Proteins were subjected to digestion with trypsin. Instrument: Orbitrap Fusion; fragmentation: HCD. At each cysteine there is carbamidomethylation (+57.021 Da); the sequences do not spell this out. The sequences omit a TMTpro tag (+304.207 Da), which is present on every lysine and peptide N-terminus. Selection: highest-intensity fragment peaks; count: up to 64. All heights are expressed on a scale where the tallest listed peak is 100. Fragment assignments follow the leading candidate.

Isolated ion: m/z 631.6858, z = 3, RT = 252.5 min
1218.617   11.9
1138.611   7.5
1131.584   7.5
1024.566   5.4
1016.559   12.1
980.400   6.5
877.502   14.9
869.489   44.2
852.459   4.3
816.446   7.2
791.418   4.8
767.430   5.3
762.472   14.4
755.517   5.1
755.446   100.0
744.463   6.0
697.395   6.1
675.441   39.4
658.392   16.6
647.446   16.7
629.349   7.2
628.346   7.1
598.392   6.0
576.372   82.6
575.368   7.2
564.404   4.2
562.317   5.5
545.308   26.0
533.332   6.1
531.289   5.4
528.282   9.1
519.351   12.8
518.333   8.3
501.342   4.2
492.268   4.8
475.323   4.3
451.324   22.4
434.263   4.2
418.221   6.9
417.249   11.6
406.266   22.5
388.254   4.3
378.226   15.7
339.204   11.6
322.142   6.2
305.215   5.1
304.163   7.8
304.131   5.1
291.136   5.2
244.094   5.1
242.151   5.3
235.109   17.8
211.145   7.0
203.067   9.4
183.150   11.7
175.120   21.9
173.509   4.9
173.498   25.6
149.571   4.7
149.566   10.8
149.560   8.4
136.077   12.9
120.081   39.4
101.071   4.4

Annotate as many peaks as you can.
m/z 175.120: y(1)
m/z 304.163: y(2)
m/z 417.249: y(3)
m/z 545.308: y(4)
m/z 658.392: y(5)
m/z 755.446: y(6)
m/z 378.226: y(6)^2
m/z 869.489: y(7)
m/z 1016.559: y(8)
m/z 1131.584: y(9)
m/z 1218.617: y(10)
m/z 406.266: b(1)
m/z 519.351: b(2)
m/z 576.372: b(3)
m/z 675.441: b(4)
m/z 762.472: b(5)
m/z 877.502: b(6)
m/z 1024.566: b(7)
m/z 1138.611: b(8)
m/z 528.282: y(4)-NH3
m/z 852.459: y(7)-NH3
m/z 501.342: b(2)-H2O
m/z 744.463: b(5)-H2O
m/z 647.446: a(4)
m/z 183.150: internal-PL-CO
m/z 203.067: internal-SN(+0.98)
m/z 211.145: internal-PL
m/z 242.151: internal-LQ
m/z 339.204: internal-PLQ
m/z 101.071: immonium Q
m/z 120.081: immonium F
m/z 305.215: tag ion

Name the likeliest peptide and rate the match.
{"TIGVSN(+0.98)FNPLQIER": 0.99}